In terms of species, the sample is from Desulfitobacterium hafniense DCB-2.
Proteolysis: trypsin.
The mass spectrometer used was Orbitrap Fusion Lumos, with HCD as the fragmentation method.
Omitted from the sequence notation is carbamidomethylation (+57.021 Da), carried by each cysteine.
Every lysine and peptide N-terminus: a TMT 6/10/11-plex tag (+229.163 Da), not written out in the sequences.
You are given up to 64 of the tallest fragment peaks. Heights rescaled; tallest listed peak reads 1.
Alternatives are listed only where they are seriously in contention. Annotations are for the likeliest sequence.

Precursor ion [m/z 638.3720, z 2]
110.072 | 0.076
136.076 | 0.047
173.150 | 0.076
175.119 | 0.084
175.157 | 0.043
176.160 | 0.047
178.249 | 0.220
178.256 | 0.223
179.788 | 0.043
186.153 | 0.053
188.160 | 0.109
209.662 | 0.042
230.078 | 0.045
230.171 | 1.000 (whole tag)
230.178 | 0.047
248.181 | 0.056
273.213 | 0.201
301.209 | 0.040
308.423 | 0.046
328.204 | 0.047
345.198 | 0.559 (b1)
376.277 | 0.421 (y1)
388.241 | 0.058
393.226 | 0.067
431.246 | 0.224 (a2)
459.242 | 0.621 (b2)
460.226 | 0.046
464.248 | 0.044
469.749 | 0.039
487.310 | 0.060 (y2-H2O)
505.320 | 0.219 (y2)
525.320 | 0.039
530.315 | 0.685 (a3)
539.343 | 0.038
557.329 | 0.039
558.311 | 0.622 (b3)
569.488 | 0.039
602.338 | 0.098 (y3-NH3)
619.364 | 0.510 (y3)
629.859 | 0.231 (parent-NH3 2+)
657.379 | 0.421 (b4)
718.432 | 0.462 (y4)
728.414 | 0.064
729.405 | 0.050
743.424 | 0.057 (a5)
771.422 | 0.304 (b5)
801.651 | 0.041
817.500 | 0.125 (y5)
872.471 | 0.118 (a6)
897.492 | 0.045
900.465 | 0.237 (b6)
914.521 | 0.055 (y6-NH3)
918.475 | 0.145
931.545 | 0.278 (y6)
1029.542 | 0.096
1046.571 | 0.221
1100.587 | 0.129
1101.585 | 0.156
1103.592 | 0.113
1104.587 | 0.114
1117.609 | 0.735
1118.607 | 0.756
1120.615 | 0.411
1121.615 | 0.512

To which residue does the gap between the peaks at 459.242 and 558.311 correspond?
Taking the difference yields 99.069, in agreement with valine (V), residue mass 99.068.

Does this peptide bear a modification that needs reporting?
Modifications to report: none.

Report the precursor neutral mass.
Subtract 1.00728 from the m/z and multiply the result by 2: 1274.729 Da.

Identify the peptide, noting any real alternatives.
DNVVNEK (prob. 99%)

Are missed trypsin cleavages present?
No, none.

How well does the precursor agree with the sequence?
The m/z should be 638.3691 in theory, so the error is +4.6 ppm.

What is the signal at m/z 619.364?
The signal at m/z 619.364 corresponds to y3, namely the last 3 residues (NEK), charge 1+.

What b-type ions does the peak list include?
b1, b2, b3, b4, b5 and b6.